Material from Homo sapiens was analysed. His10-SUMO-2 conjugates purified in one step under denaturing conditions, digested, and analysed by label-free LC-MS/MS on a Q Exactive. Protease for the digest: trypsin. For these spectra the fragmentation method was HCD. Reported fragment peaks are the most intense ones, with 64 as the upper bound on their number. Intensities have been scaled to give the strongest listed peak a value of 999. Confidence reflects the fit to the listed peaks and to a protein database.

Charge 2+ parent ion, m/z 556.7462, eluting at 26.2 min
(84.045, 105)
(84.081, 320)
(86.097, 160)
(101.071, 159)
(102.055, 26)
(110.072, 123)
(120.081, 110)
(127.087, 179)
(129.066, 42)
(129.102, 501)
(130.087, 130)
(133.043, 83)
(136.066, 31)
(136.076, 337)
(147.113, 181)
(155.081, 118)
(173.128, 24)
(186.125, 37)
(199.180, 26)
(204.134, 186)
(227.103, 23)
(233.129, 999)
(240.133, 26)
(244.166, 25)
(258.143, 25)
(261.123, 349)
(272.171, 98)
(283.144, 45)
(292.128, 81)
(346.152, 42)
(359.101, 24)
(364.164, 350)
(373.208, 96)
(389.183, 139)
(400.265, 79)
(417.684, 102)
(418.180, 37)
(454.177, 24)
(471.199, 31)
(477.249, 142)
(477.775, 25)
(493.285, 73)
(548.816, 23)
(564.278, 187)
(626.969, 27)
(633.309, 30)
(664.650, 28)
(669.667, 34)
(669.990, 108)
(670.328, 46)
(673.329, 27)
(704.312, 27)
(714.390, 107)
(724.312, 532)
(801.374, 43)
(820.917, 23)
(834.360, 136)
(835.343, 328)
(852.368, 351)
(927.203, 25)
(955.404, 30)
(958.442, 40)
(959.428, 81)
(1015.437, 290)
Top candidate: PYQC(+57.02)SLC(+57.02)GK
ID confidence: firm, 99%
PTMs: carbamidomethylation on C4 and carbamidomethylation on C7; Calculated mass: 1111.4791 Da; Precursor error: -1.1 ppm; Explained intensity: 76%; Bonds covered: 8 of 8; Taxon: Homo sapiens; Residues the ladder does not order: none
Peaks accounted for:
84.045,Q-NH3 immonium
84.081,K-NH3 immonium
86.097,L/I immonium
101.071,Q immonium
129.102,y1-H2O
130.087,y1-NH3
133.043,C(cam) immonium
136.076,Y immonium
147.113,y1
186.125,y2-H2O
204.134,y2
233.129,a2
261.123,b2
292.128,YQ internal
346.152,y3-H2O
364.164,y3
389.183,b3
417.684,y7-H2O(2+)
418.180,y7-NH3(2+)
477.249,y4
564.278,y5
724.312,y6
834.360,y7-H2O
835.343,y7-NH3
852.368,y7
1015.437,y8